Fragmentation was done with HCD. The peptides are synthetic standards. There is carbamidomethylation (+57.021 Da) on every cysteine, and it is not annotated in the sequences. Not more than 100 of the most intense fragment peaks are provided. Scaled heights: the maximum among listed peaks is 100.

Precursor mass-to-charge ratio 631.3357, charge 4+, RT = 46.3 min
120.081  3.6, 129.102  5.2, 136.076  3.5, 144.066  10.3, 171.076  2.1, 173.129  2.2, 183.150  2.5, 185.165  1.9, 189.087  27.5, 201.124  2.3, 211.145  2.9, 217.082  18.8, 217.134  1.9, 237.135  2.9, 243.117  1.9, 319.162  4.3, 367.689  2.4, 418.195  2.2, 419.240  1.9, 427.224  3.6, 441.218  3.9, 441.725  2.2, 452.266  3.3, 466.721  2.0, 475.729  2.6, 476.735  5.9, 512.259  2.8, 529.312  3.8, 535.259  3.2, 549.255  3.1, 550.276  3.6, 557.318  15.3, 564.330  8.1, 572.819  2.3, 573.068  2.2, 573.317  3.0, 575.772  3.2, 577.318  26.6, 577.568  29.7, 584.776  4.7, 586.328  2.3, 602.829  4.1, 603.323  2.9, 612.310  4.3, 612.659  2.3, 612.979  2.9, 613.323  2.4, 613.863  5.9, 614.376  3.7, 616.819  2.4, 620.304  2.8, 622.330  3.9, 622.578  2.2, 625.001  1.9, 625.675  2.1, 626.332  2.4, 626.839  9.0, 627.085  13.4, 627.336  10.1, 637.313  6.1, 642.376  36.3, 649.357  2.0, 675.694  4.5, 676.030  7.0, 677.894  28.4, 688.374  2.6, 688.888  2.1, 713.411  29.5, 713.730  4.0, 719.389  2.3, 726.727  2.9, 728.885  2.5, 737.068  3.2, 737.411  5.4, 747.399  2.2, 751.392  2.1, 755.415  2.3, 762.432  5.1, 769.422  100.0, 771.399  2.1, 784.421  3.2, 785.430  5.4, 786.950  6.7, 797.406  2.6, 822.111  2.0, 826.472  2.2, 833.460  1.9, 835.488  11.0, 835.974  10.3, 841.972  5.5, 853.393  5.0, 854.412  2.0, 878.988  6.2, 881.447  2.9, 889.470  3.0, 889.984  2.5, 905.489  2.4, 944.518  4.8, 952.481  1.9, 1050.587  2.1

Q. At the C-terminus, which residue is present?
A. K = lysine.

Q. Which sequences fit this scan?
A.
1) DTPALHMSPFAAGVTLLRDERPK (confidence 99%)

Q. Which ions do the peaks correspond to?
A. {"y21^3+": 769.42, "y11^2+": 642.38, "y21^4+ isotope": 577.57, "y13^2+": 713.41, "y12^2+": 677.89, "a2": 189.09, "y21^4+": 577.32, "b2": 217.08, "y15^3+": 557.32, "parent-17^4+": 627.09, "y15^2+": 835.49, "parent-17^4+ isotope": 627.34, "parent-18^4+": 626.84, "y9^2+": 564.33, "y18^3+ isotope": 676.03, "y14^2+": 786.95, "y16^2+": 878.99, "int PALHMS": 637.31, "y10^2+": 613.86, "y1-18": 129.10, "b8": 853.39, "y17^2+": 944.52, "b11^2+": 584.78, "y18^3+": 675.69, "y4": 529.31, "Imm-F": 120.08, "y12^3+": 452.27, "b11-18^2+": 575.77, "y20^3+": 737.07, "b10^2+": 549.26, "b12^2+": 620.30, "b9^2+": 475.73, "y5-18": 626.33, "int VT": 201.12, "y16^3+": 586.33, "b8-18^2+": 418.20, "y15-18^2+": 826.47, "int VT-28": 173.13, "b9-18^2+": 466.72, "int PALH": 419.24}